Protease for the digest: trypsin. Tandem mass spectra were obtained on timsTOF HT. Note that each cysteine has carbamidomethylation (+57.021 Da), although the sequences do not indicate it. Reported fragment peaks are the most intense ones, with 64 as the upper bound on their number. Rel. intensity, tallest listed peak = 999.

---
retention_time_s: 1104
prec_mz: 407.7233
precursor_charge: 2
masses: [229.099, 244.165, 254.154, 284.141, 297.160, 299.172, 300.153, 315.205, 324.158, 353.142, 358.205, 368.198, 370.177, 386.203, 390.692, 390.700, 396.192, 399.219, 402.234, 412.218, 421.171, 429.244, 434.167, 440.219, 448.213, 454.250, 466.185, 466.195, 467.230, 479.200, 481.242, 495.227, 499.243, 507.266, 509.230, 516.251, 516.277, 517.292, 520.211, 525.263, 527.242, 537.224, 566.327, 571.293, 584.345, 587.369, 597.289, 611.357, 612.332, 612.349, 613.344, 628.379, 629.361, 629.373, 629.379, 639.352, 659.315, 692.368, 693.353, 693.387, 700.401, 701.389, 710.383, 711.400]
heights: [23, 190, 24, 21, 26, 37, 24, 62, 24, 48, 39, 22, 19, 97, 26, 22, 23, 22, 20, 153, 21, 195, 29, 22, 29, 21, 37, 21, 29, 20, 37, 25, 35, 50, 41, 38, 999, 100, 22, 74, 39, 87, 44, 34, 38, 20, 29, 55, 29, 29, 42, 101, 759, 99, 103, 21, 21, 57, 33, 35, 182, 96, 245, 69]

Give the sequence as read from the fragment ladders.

The precursor sits at m/z 407.7233 with charge 2+, so the neutral mass is 813.432 Da.

y ions in order from the C-terminus, measured from water plus a proton (19.018):
y2 244.165: +225.147 = a gap, perhaps K + P
y3 315.205: +71.040 = A
y4 429.244: +114.039 = N
y5 516.277: +87.033 = S
y6 629.361: +113.084 = L/I
y7 700.401: +71.040 = A
Subtract the last y ion from the whole peptide (MH+): 114.04 = N

Beginning at a proton (1.007), read the b ions from the N-terminus:
b? 299.172: +298.165 = unidentified residues
b? 386.203: +87.031 = S

Putting the steps together: NALSNA[225.147]. This is not a full sequence. L is written for L/I.

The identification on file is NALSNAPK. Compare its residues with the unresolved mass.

- PK: calculated 225.148, observed 225.147
Peptide mass: 813.434 Da (calculated).

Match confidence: very high, 99%
Peak identities: y2 = 244.165 | y3 = 315.205 | y4 = 429.244 | y5 = 516.277 | y6 = 629.361 | y7 = 700.401 | b3 = 299.172 | b4 = 386.203 | y4-NH3 = 412.218 | y6-H2O = 611.357 | y6-NH3 = 612.332